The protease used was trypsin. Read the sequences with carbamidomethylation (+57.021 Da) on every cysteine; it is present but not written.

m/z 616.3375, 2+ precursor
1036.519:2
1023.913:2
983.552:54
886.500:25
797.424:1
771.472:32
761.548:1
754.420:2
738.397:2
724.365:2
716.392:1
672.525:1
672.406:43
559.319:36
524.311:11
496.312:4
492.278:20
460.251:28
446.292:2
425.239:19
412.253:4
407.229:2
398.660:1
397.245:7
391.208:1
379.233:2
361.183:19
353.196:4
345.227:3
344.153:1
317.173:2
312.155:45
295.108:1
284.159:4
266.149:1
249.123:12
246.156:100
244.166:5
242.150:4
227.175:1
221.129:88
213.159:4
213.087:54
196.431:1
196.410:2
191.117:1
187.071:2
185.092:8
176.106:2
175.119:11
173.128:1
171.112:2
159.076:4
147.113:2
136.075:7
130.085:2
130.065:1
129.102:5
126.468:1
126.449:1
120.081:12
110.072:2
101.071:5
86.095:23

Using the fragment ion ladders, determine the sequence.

A neutral mass of 1230.660 Da follows from the precursor at m/z 616.3375 with charge 2+.

y ions read from the C-terminal end; the starting point is water plus a proton (19.018):
y1 175.119: +156.101 = R
y2 246.156: +71.037 = A
y3 361.183: +115.027 = a gap consistent with D
y4 460.251: +99.068 = V
y5 559.319: +99.068 = V
y6 672.406: +113.087 = L/I
y7 771.472: +99.066 = V
y8 886.500: +115.028 = D
y9 983.552: +97.052 = P
Interval from the last y ion to the full peptide (MH+): 248.12 = a gap that fits F + T (order open)

From these steps alone: <248.12>PDVLVV<115.027>AR. Any L could be I.

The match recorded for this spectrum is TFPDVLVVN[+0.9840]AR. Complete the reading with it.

TF accounts for the 248.12 gap (calc. 248.116).
N[+0.9840] accounts for the 115.027 gap (calc. 115.027).
Peptide mass: 1230.661 Da (calculated).

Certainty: near certain
Peak labels: 86.095 (immonium L/I) | 120.081 (immonium F) | 159.076 (internal N[+0.9840]A-CO) | 175.119 (y1) | 185.092 (internal PD-CO) | 187.071 (internal N[+0.9840]A) | 213.087 (internal PD) | 213.159 (internal VL) | 221.129 (a2) | 246.156 (y2) | 249.123 (b2) | 312.155 (internal PDV) | 344.153 (y3-NH3) | 361.183 (y3) | 425.239 (internal PDVL) | 460.251 (y4) | 492.278 (y9++) | 524.311 (internal PDVLV) | 559.319 (y5) | 672.406 (y6) | 754.420 (b7-H2O) | 771.472 (y7) | 886.500 (y8) | 983.552 (y9)